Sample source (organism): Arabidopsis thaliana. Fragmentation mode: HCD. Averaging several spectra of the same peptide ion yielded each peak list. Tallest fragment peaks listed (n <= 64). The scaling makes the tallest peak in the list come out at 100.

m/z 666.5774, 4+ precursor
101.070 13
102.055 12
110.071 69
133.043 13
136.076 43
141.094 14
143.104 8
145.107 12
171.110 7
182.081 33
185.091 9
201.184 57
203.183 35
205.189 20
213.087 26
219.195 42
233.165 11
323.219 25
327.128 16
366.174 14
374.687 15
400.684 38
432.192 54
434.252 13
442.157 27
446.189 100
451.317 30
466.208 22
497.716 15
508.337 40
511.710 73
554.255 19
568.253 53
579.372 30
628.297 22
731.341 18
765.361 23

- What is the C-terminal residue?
  Lysine, symbol K.

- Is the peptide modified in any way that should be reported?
  Yep: an iTRAQ 8-plex tag on the N-terminus, carbamidomethylation on C2, carbamidomethylation on C4 and an iTRAQ 8-plex tag on K17.

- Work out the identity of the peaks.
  [(451.317, "y1+ +K[iTRAQ8plex]"), (508.337, "y2+ +G"), (579.372, "y3+ +A"), (434.252, "b1+ +[iTRAQ8plex]-E"), (731.341, "b3+ +C[Carbamidomethyl]H"), (366.174, "b3++"), (446.189, "b4++ +C[Carbamidomethyl]"), (511.710, "b5++ +M"), (568.253, "b6++ +L"), (185.091, "int(PD-CO)"), (213.087, "int(PD)"), (327.128, "int(PDN)"), (442.157, "int(PDND)"), (102.055, "Imm-E"), (110.071, "Imm-H"), (133.043, "Imm-C(cam)")]

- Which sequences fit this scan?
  {"[iTRAQ8plex]-EC[Carbamidomethyl]HC[Carbamidomethyl]MLFLTPDNDFAGK[iTRAQ8plex]": "99%"}

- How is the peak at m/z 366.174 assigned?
  The signal at m/z 366.174 corresponds to b3++, namely the first 3 residues (ECH), charge 2+.

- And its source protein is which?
  Ferredoxin-thioredoxin reductase catalytic chain, chloroplastic (FTRC, Q9SJ89), residues 114 to 130.

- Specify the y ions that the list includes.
  y1, y2 and y3.

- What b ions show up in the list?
  b1, b3, b4, b5 and b6.